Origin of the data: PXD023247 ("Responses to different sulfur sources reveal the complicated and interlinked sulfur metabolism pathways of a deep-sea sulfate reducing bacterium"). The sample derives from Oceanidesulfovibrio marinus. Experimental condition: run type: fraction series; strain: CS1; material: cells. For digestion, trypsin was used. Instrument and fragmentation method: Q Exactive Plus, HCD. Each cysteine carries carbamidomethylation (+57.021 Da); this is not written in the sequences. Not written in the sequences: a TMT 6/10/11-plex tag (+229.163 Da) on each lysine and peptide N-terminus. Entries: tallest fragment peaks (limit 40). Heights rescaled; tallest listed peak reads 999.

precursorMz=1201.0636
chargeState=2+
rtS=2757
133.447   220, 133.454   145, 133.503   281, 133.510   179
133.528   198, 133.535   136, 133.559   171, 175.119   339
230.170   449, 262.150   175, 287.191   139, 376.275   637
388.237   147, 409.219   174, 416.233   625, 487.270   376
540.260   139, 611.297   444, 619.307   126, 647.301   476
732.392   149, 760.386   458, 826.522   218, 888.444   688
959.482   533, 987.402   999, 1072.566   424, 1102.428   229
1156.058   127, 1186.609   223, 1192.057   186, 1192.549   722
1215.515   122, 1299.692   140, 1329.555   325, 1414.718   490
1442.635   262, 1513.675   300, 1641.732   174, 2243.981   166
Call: GEACLQALNLDCSEAMFSR (0.99)
Chemical formula: C96[13C]4H162N27[15N]O34S3
Theoretical neutral mass: 2400.1075 Da
Explained intensity: 80%
Organism: Oceanidesulfovibrio marinus
Observed mass: 2400.113 Da
Order not fixed by the main ion series: C12-E14
Peak identities: y1 175.119 | y2 262.150 | y3 409.219 | y4 540.260 | y5 611.297 | y8 987.402 | y9 1102.428 | y10 1215.515 | y11 1329.555 | y12 1442.635 | y13 1513.675 | y14 1641.732 | b1 287.191 | b2 416.233 | b3 487.270 | b4 647.301 | b5 760.386 | b6 888.444 | b7 959.482 | b8 1072.566 | b9 1186.609 | b10 1299.692 | b11 1414.718 | a2 388.237 | a4 619.307 | a5 732.392 | precursor-H2O++ 1192.057 | precursor-NH3++ 1192.549 | tag ion 230.170